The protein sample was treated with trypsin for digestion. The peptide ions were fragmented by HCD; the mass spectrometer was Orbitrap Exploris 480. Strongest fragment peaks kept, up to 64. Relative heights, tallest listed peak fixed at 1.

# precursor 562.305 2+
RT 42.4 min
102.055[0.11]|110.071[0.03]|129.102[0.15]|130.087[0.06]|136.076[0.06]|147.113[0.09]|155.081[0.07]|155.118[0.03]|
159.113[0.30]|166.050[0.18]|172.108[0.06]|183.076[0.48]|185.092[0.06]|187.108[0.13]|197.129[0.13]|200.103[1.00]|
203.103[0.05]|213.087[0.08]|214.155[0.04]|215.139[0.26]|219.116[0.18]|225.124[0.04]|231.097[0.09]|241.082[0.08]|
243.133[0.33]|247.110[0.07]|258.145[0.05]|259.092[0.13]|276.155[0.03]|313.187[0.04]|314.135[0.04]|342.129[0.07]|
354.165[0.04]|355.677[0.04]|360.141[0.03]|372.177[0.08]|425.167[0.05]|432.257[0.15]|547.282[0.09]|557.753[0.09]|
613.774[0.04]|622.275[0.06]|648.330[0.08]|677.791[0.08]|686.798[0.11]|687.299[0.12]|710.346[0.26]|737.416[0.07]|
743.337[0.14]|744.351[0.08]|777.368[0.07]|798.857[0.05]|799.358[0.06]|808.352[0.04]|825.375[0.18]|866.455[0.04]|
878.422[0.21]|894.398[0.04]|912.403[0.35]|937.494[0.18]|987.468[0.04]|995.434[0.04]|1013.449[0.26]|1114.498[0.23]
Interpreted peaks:
mz,ion
102.055,E immonium
129.102,y1-18
130.087,y1-17
136.076,Y immonium
147.113,y1
159.113,a2
187.108,b2
258.145,b3
276.155,y2
737.416,y6
866.455,y7
937.494,y8
Suggested sequence: SVAEGYLKEK (90%)
Modifications: none | Molecular formula: C50H82N12O17 | Calculated mass: 1122.5921 Da | Matched intensity: 16% | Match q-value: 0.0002 | Observed mass: 1122.595 Da
Probable co-eluting peptide: AQIEETTSDYDREK (3+), giving b2 200.103, b3 313.187, y3 432.257, y4 547.282, y5 710.346, y6 825.375, y7 912.403, y8 1013.449, y9 1114.498